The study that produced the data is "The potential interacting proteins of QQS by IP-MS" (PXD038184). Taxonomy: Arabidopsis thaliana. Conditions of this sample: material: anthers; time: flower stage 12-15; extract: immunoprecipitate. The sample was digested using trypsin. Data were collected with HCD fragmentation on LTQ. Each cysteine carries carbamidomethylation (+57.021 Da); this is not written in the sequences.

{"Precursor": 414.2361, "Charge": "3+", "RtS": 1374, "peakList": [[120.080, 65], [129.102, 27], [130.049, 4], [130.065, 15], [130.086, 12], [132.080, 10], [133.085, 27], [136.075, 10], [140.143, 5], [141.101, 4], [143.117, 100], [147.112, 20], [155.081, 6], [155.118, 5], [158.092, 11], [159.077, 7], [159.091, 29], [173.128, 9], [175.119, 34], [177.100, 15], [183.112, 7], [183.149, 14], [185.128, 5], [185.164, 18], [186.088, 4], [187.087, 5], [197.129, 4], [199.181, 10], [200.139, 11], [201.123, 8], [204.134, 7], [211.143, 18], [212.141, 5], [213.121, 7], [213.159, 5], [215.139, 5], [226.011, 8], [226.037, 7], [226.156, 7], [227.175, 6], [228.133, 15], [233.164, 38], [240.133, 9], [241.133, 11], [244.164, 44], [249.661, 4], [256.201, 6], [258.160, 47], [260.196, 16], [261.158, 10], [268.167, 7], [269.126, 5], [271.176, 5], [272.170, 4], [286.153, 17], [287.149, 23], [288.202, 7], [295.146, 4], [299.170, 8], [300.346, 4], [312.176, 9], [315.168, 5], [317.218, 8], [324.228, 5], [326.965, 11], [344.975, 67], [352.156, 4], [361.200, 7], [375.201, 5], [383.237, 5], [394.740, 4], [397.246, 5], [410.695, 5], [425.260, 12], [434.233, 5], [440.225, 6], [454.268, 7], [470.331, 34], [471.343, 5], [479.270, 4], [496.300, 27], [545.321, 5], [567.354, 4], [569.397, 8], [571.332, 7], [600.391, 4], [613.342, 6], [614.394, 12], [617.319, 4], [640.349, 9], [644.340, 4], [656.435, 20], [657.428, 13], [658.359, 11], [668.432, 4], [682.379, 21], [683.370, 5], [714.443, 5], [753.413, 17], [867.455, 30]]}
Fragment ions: {"175.119": "y1", "312.176": "y2", "425.260": "y3", "496.300": "y4", "682.379": "y5", "753.413": "y6", "867.455": "y7", "434.233": "y7 2+", "261.158": "b2", "158.092": "y1-NH3", "295.146": "y2-NH3", "479.270": "y4-NH3", "233.164": "a2", "299.170": "int(INA)", "375.201": "int(FIN)", "120.080": "immonium F", "159.091": "immonium W"}
Putative peptide: IFINAWAIHR
ID confidence: 99%
Modifications: none
Chemical formula: C60H89N17O12
Mass error: -1.0 ppm
Explained intensity: 25%
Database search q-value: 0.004
Precursor neutral mass: 1239.686 Da